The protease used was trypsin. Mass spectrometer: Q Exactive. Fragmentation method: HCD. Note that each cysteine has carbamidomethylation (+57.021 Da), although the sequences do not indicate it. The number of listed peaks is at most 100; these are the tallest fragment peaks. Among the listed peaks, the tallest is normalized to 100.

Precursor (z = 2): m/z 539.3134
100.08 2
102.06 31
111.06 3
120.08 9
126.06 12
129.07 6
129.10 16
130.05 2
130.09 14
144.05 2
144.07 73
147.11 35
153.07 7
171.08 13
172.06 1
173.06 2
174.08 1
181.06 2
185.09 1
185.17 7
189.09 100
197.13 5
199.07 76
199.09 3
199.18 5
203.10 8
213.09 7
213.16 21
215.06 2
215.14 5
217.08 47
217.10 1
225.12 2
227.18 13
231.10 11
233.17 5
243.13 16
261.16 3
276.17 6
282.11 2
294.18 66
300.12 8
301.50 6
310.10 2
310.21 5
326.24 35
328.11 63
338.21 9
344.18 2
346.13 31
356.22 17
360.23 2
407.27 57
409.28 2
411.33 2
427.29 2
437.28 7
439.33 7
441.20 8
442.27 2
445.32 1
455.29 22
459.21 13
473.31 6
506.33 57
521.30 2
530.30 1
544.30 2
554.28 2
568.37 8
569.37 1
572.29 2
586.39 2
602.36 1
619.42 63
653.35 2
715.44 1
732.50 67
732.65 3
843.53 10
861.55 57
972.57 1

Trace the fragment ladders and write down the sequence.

Neutral precursor mass: 1076.612 Da, from m/z 539.3134 at charge 2+.

y series, reading in from the C-terminus, initial value water plus a proton (19.018):
y1 147.11: +128.09 = K
y2 294.18: +147.07 = F
y3 407.27: +113.09 = L/I
y4 506.33: +99.06 = V
y5 619.42: +113.09 = L/I
y6 732.50: +113.08 = L/I
y7 861.55: +129.05 = E
Last y ion to MH+: 216.07 = maybe D + T, or E + S; order not shown

Reading the b ions from the N-terminus, with a proton (1.007) as the start:
b2 217.08: +216.07 = maybe D + T, or E + S; order not shown
b3 346.13: +129.05 = E
b4 459.21: +113.08 = L/I
b5 572.29: +113.08 = L/I

The steps fix [216.07 Da]ELLVLFK, where a mass stands for residues that they leave open. I and L are not distinguished.

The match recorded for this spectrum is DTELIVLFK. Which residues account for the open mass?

DT weighs 216.075, for the gap of 216.07.
Peptide mass: 1076.612 Da (calculated).

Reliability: near certain, 99%
Peak assignments: 102.06 -> imm E, 120.08 -> imm F, 129.10 -> y1-18, 130.09 -> y1-17, 147.11 -> y1, 185.17 -> IV-28 internal, 189.09 -> a2, 199.07 -> b2-18, 199.18 -> LI-28 internal, 203.10 -> TE-28 internal, 213.09 -> TE-18 internal, 213.16 -> IV internal, 215.14 -> EL-28 internal, 217.08 -> b2, 225.12 -> EL-18 internal, 227.18 -> LI internal, 231.10 -> TE internal, 233.17 -> LF-28 internal, 243.13 -> EL internal, 261.16 -> LF internal, 276.17 -> y2-18, 294.18 -> y2, 310.21 -> y5^2+, 326.24 -> LIV internal, 328.11 -> b3-18, 338.21 -> ELI-18 internal, 344.18 -> TEL internal, 346.13 -> b3, 356.22 -> ELI internal, 360.23 -> VLF internal, 407.27 -> y3, 439.33 -> LIVL internal, 441.20 -> b4-18, 455.29 -> ELIV internal, 459.21 -> b4, 473.31 -> IVLF internal, 506.33 -> y4, 544.30 -> a5, 554.28 -> b5-18, 572.29 -> b5, 619.42 -> y5, 653.35 -> b6-18, 732.50 -> y6, 843.53 -> y7-18, 861.55 -> y7